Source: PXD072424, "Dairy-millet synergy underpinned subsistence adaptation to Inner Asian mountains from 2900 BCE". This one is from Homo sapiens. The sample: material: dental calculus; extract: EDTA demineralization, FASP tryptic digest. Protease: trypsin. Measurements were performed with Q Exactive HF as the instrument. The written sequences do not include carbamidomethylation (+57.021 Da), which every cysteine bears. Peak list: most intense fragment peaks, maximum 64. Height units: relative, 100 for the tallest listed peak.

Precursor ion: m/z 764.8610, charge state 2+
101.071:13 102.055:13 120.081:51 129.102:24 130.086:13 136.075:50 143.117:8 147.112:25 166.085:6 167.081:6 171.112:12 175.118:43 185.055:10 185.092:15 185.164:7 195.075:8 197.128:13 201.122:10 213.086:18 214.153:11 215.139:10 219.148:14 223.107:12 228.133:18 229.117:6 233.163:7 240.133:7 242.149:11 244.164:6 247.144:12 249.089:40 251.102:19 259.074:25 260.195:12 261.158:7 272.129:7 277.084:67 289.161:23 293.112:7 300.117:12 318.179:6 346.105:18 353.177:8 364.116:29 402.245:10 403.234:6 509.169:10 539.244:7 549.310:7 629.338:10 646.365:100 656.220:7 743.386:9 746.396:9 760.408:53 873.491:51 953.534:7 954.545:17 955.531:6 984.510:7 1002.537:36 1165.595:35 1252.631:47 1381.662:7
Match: M[Oxidation]ESYELNPFINR [confident]
Modified residues: oxidation on M1
Formula: C67H101N17O22S
Precursor error: +3.1 ppm
Explained intensity: 71%
Bond coverage: 11 of 11
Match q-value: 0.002
Protein: Matrix Gla protein (MGP, P08493)
Position in protein: 26-37
Neutral mass: 1527.707 Da
Order taken from the database: none
Assignments:
175.12 → y1
289.16 → y2
402.25 → y3
549.31 → y4
646.37 → y5
760.41 → y6
873.49 → y7
1002.54 → y8
1165.60 → y9
1252.63 → y10
1381.66 → y11
277.08 → b2
364.12 → b3
656.22 → b5
629.34 → y5-NH3
743.39 → y6-NH3
213.09 → b2-CH4SO
259.07 → b2-H2O
300.12 → b3-CH4SO
346.11 → b3-H2O
509.17 → b4-H2O
249.09 → a2
223.11 → internal SY-CO
228.13 → internal LN
233.16 → internal FI-CO
251.10 → internal SY
261.16 → internal FI
293.11 → internal YE
102.06 → immonium E
120.08 → immonium F
136.08 → immonium Y